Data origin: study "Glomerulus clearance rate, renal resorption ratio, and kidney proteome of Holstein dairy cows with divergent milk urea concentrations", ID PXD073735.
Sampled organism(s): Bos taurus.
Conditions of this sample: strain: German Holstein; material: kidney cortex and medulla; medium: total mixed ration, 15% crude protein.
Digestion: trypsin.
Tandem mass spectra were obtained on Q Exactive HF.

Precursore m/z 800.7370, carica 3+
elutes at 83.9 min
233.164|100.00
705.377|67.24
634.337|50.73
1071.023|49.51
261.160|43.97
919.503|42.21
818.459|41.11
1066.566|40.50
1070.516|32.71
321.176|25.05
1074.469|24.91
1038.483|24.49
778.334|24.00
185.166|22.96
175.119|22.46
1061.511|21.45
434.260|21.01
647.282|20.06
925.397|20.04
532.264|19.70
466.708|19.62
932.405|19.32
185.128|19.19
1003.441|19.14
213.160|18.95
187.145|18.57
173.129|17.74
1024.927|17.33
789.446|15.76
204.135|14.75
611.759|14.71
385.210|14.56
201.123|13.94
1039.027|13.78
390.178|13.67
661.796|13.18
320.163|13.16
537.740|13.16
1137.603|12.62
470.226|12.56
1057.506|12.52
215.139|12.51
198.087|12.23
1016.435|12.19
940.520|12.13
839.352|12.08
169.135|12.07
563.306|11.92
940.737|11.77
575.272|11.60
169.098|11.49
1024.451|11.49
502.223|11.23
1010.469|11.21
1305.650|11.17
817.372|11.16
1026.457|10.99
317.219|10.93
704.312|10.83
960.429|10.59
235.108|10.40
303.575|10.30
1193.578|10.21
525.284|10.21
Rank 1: LFPDKESM[+15.9949]LDAAFTLAAEISSK, probability 0.90
Chemical formula: C107H170N24O36S
Calculated monoisotopic mass: 2399.1930 Da
Error: -1.6 ppm
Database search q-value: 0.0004
Neutral mass: 2399.189 Da
Order not shown by the fragments: L1-F2, P3-A11, S20-K22
Marked peaks:
321.176,y3
434.260,y4
563.306,y5
634.337,y6
705.377,y7
818.459,y8
919.503,y9
1066.566,y10
1137.603,y11
1070.516,y20 2+
261.160,b2
525.284,y10-NH3 2+
1305.650,y13-H2O
1061.511,y20-H2O 2+
233.164,a2
173.129,internal-IS-CO
185.128,internal-LA
187.145,internal-TL-CO
201.123,internal-IS
215.139,internal-TL
385.210,internal-LAAE
470.226,internal-PDKE
1071.023,y20 2+ M+1